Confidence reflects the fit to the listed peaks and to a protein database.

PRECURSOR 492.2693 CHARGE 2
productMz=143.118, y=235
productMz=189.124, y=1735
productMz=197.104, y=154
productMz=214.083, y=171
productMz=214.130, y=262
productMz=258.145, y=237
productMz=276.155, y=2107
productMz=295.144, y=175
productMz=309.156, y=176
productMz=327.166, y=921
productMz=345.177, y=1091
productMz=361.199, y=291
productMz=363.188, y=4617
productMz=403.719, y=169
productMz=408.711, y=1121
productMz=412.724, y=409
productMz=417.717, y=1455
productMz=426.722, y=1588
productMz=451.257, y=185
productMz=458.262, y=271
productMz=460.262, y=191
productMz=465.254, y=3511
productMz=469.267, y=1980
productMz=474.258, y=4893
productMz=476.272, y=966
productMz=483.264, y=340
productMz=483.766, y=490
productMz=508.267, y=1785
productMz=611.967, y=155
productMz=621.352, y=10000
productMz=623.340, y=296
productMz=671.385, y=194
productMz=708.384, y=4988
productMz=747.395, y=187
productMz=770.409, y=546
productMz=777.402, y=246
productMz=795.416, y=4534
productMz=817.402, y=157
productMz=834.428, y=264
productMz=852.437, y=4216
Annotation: 189.124: y2, 197.104: b2-NH3, 214.130: b2, 258.145: y3-H2O, 276.155: y3, 295.144: internal-FF, 345.177: y4-H2O, 361.199: b3, 363.188: y4, 417.717: b8-H2O++, 426.722: b8++, 458.262: y5-H2O, 476.272: y5, 483.264: prec-H2O++, 508.267: b4, 621.352: b5, 623.340: y6, 708.384: b6, 770.409: y7, 777.402: b7-H2O, 795.416: b7, 834.428: b8-H2O, 852.437: b8
Best hit: GRFFLSSGL (confidence 99%)
Chemical formula: C46H70N12O12; Monoisotopic mass: 982.5236 Da; Error: +0.4 ppm; Matched intensity: 74%; Protein: Transmembrane protein 43 (TMEM43, Q9BTV4); Taxon: Homo sapiens; Neutral mass: 982.524 Da; Residues the ladder does not order: G1-R2

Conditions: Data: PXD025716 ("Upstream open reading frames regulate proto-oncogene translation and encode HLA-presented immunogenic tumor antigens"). Species sampled: Homo sapiens. Immunopeptidome study searching for HLA class I ligands derived from upstream open reading frames (uORFs) in malignant and benign tissues to find tumor-associated antigens. This deposit holds only benign CD34-enriched hematopoietic progenitor cells from five donors, each measured in 3 to 5 technical replicate injections. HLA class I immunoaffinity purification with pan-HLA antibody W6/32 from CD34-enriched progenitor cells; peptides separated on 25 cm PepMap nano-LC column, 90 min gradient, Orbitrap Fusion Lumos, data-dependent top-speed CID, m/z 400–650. Conditions of this sample: material: CD34-enriched hematopoietic progenitor cells from mobilized blood; clinical group: benign (no hematological malignancy); extract: HLA class I peptides (W6/32 immunoaffinity); method: nano-LC-MS/MS, Orbitrap Fusion Lumos, CID, positive. Digestion protocol: none (no protease). Precursors were fragmented using CID.